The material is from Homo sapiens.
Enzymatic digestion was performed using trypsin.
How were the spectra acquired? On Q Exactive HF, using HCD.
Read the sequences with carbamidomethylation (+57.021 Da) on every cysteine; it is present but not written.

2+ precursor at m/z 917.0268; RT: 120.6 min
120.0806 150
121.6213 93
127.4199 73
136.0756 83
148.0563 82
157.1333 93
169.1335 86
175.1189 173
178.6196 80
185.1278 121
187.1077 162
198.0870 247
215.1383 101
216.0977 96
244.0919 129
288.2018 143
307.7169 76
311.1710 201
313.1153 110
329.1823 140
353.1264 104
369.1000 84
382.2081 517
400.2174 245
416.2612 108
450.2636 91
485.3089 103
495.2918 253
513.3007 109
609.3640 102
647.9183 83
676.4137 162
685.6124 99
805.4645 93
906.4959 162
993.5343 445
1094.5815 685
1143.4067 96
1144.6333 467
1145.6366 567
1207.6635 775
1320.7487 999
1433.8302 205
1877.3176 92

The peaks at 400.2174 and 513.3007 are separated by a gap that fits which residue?
The residue mass of leucine or isoleucine (L/I) is 113.0841, which matches the gap of 113.0833.

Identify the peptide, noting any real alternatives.
ALNTILLTSTELFQLR (0.99)

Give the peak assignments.
1320.7487 -> y11+ | 1207.6635 -> y10+ | 1094.5815 -> y9+ | 382.2081 -> b4-H2O+ | 993.5343 -> y8+ | 495.2918 -> b5-H2O+ | 198.0870 -> NT-H2O internal | 400.2174 -> b4+ | 1433.8302 -> y12+ | 311.1710 -> LNT-H2O internal | 175.1189 -> y1+ | 676.4137 -> y5+ | 906.4959 -> y7+ | 120.0806 -> immonium F | 288.2018 -> y2+ | 329.1823 -> LNT internal | 185.1278 -> b2+ | 513.3007 -> b5+ | 416.2612 -> y3+ | 485.3089 -> a5+ | 609.3640 -> b6-NH3+ | 215.1383 -> TI internal | 216.0977 -> NT internal | 157.1333 -> a2+

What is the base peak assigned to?
The peak at m/z 1320.7487 is assigned to y11+, which represents the last 11 residues (LLTSTELFQLR), charge 1+.

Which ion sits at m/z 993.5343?
The ion y8+ gives the peak at m/z 993.5343; it corresponds to the last 8 residues (STELFQLR), charge 1+.